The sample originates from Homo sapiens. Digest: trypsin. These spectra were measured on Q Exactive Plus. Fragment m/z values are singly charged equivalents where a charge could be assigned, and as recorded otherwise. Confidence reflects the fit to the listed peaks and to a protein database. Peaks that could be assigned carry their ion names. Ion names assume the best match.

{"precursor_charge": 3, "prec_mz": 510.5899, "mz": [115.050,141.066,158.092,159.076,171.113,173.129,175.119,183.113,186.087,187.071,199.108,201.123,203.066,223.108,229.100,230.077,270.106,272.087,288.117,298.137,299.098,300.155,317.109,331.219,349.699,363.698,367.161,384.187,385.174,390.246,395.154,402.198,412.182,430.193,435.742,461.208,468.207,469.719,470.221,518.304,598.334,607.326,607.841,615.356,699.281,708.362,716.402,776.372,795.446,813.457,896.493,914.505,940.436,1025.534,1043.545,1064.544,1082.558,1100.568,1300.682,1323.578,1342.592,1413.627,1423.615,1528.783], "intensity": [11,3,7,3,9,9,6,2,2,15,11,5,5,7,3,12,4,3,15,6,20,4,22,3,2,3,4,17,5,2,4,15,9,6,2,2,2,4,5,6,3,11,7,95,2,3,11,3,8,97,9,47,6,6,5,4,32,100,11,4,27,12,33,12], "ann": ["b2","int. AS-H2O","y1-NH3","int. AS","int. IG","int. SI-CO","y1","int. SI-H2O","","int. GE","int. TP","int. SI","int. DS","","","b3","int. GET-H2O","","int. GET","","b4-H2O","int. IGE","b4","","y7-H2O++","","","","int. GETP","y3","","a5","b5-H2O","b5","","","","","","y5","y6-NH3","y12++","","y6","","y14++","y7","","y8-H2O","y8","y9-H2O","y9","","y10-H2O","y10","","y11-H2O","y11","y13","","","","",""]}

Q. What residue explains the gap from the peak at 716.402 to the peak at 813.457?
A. The gap comes to 97.055. The residue that fits is proline (P), residue mass 97.053.

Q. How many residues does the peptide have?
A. The peptide is 16 residues long.

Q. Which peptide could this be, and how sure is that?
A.
1) GGDSIGETPTPGASKR: confident

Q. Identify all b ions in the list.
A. b2, b3, b4 and b5.